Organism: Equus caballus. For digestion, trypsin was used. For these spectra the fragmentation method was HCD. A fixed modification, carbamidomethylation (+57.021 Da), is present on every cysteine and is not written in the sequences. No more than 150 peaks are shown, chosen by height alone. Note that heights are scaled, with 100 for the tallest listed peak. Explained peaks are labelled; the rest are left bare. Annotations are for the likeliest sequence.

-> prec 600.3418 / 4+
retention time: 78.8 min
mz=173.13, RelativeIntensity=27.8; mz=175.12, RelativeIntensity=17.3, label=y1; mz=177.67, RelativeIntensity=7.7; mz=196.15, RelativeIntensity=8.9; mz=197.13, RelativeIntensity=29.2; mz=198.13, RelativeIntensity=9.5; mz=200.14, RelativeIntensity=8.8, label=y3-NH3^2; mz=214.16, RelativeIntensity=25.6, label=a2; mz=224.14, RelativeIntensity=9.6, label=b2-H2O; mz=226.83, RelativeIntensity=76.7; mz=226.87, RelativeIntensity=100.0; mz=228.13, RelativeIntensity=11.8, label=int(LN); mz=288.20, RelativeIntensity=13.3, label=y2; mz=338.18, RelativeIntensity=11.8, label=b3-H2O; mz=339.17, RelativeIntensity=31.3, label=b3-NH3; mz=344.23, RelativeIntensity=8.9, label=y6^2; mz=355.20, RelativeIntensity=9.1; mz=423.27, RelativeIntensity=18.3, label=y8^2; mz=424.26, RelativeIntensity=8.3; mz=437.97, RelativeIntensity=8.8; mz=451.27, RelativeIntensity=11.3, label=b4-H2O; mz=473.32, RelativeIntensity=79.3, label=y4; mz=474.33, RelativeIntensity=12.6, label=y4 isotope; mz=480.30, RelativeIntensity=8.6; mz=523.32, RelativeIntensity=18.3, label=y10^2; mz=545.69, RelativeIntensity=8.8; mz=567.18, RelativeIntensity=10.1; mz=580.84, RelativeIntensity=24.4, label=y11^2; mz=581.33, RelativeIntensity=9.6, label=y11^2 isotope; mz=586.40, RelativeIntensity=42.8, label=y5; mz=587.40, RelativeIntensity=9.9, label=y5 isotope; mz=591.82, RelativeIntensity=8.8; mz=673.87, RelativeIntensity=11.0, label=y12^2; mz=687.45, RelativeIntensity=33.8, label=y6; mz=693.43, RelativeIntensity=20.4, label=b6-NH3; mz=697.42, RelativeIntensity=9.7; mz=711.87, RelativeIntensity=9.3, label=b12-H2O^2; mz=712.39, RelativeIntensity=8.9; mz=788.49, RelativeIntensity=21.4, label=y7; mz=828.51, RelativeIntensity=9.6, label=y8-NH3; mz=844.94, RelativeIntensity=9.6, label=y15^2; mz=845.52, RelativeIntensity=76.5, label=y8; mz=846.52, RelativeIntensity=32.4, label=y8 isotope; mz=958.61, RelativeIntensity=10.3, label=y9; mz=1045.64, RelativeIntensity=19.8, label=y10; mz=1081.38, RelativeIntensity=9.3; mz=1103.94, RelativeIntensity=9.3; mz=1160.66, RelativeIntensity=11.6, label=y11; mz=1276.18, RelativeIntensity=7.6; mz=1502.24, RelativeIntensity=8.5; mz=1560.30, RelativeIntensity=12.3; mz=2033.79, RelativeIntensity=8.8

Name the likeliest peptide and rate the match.
QLNLKLLDNWDSLGTTLGKLR
Match confidence: 99%
Close rivals: none found

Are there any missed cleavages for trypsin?
It contains 2, located after K5 and K19.

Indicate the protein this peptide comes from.
Apolipoprotein A-I (APOA1, A0A9L0RR06), residues 64 to 84.